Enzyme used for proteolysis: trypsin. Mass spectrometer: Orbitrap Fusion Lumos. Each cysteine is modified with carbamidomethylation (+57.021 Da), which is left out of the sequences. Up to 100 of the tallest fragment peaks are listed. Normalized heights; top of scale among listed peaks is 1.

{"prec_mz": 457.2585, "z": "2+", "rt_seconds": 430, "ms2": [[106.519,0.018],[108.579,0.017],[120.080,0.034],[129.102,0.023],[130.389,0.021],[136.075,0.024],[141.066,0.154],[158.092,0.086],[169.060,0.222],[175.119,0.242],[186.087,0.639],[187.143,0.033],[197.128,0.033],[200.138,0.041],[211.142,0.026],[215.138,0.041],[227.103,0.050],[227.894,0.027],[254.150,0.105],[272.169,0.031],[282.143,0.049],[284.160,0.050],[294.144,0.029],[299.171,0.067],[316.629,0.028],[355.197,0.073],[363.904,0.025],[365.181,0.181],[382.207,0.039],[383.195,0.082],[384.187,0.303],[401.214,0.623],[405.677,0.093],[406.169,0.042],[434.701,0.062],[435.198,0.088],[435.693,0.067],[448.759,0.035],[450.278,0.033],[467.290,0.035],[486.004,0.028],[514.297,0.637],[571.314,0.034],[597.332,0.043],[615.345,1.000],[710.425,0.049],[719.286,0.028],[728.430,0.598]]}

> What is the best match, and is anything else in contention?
{"ANLTLPER": "99%"}

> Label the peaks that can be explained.
615.345	y5
186.087	b2
514.297	y4
401.214	y3
728.430	y6
384.187	y3-NH3
175.119	y1
169.060	b2-NH3
158.092	a2
383.195	b4-NH3
299.171	b3
227.103	internal PE
710.425	y6-H2O
282.143	b3-NH3
597.332	y5-H2O
215.138	internal LT
382.207	b4-H2O
187.143	internal LT-CO
197.128	internal LT-H2O
211.142	internal LP

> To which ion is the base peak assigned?
m/z 615.345 represents y5, namely the last 5 residues (TLPER), charge 1+.

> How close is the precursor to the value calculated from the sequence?
Calculated m/z: 457.2587; error: -0.5 ppm.

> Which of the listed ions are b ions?
b2 and b3.

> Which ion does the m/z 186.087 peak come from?
The peak at m/z 186.087 comes from b2, that is, the first 2 residues (AN), charge 1+.